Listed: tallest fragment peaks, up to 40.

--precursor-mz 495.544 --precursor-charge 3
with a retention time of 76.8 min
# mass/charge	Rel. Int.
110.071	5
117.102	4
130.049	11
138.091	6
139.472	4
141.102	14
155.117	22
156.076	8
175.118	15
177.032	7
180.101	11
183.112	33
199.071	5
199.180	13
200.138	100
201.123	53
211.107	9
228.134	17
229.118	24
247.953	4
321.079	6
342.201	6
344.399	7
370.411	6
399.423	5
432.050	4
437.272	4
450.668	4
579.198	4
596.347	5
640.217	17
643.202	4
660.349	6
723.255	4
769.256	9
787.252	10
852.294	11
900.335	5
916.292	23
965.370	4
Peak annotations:
175.12  y1 +R
769.26  y4 +GC(+305.07)E
916.29  y5 +M(+15.99)
228.13  b2 +NL
852.29  y5-CH4SO
211.11  b2-NH3
200.14  a2
342.20  int(LDL)
Candidate sequences:
1) NLDLIM(+15.99)GC(+305.07)ER [40%]
2) another sequence or form [60%]
Measured neutral mass: 1483.610 Da

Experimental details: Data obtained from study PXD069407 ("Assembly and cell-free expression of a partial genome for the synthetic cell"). The sample: material: cell-free expression reaction (PURE system); time: 16 h at 37 °C; extract: tryptic digest. Digestion protease: trypsin. What were the spectra measured on? Q Exactive.